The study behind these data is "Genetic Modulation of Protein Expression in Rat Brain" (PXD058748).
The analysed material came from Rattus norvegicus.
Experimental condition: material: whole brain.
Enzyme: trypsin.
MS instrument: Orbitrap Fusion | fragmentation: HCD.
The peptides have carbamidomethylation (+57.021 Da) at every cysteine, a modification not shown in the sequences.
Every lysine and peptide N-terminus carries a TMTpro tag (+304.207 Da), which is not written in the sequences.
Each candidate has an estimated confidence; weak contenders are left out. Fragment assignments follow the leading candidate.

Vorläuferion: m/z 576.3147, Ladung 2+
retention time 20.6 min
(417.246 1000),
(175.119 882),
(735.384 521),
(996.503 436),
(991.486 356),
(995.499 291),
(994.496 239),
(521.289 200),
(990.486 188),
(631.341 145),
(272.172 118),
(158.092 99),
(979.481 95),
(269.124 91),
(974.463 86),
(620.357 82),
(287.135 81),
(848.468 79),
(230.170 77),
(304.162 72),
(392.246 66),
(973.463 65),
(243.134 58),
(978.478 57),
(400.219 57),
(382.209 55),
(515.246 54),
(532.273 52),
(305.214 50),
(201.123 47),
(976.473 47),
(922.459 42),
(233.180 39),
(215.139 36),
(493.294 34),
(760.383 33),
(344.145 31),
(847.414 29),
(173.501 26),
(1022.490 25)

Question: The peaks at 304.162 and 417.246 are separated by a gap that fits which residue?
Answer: The gap is 113.084, which matches leucine or isoleucine (L/I), residue mass 113.084.

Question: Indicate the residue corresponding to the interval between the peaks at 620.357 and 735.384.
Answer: The gap is 115.027, which matches aspartate (D), residue mass 115.027.

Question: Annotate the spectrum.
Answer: y1+ +R (175.119) | y2+ +E (304.162) | y3+ +L (417.246) | y4+ +D (532.273) | y5+ +V (631.341) | y6+ +E (760.383) | b1+ +S (392.246) | b2+ +E (521.289) | b3+ +V (620.357) | b4+ +D (735.384) | b5+ +L (848.468) | y1-NH3+ (158.092) | y2-NH3+ (287.135) | y3-NH3+ (400.219) | y4-NH3+ (515.246) | a2+ (493.294) | internal LE-CO (215.139) | internal LE (243.134) | internal EVD (344.145) | whole tag (305.214)

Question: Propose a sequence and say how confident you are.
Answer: SEVDLER - 0.99